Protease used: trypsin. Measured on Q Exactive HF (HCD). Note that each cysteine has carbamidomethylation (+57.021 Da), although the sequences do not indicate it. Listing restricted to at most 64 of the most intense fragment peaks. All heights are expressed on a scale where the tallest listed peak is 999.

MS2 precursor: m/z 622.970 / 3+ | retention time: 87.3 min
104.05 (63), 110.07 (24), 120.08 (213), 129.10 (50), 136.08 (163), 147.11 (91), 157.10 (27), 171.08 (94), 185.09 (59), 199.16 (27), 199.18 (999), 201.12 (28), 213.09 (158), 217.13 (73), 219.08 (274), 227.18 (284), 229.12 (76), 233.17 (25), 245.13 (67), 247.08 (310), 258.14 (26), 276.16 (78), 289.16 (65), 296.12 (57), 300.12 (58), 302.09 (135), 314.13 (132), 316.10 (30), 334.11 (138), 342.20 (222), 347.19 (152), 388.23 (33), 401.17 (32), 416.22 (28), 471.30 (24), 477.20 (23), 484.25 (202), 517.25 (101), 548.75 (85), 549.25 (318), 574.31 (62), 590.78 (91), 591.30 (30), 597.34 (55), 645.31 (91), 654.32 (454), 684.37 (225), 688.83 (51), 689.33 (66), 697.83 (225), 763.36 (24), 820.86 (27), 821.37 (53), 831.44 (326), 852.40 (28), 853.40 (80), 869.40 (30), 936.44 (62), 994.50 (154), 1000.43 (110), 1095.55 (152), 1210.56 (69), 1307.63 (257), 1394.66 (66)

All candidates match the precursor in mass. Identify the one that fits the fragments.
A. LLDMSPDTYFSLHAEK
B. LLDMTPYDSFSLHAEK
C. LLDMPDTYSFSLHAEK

A.

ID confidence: 99%
Interpreted peaks: y1+ at 147.11; y2+ at 276.16; y3+ at 347.19; y4+ at 484.25; y5+ at 597.34; y6+ at 684.37; y7+ at 831.44; y7++ at 416.22; y8+ at 994.50; y9+ at 1095.55; y10+ at 1210.56; y11+ at 1307.63; y11++ at 654.32; y12+ at 1394.66; y12++ at 697.83; y13++ at 763.36; y14++ at 820.86; b2+ at 227.18; b3+ at 342.20; y1-H2O+ at 129.10; y2-H2O+ at 258.14; y11-H2O++ at 645.31; y12-H2O++ at 688.83; a2+ at 199.18; internal SP-CO at 157.10; internal SP at 185.09; internal SL at 201.12; internal PD at 213.09; internal MS at 219.08; internal LD at 229.12; internal DM at 247.08; internal PDT-H2O at 296.12; internal SPD at 300.12; internal PDT at 314.13; internal DMS-H2O at 316.10; internal DMS at 334.11; internal SPDT at 401.17; internal PDTY at 477.20; M immonium at 104.05; H immonium at 110.07; F immonium at 120.08; Y immonium at 136.08; y12-H2O++ isotope at 689.33